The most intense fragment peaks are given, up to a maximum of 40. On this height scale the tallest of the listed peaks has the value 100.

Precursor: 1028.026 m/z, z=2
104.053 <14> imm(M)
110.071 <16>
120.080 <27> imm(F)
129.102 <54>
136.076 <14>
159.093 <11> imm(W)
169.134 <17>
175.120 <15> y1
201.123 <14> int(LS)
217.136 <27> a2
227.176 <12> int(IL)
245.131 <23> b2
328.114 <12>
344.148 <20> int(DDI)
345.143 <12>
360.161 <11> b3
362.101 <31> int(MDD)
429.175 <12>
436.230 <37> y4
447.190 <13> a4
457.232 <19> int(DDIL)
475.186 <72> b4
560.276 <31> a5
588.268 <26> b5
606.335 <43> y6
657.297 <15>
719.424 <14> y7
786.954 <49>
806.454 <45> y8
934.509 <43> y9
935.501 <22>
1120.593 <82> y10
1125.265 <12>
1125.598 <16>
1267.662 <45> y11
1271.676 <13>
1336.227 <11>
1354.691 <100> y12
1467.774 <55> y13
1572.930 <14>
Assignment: IMDDILSFWQSLGIGGFR, firm, 99%
Mods: none | Formula: C95H143N23O26S | Calculated mass: 2054.0295 Da | Share of listed intensity explained: 74% | Bond coverage: 13 of 17 | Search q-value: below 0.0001 | Order taken from the database: I1-M2, G13-I14, G15-F17

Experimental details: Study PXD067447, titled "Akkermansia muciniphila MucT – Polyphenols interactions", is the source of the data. Taxon: Akkermansia muciniphila ATCC BAA-835. Proteolysis: trypsin. The fragmentation method was HCD, and the measurements were made on Orbitrap Exploris 480.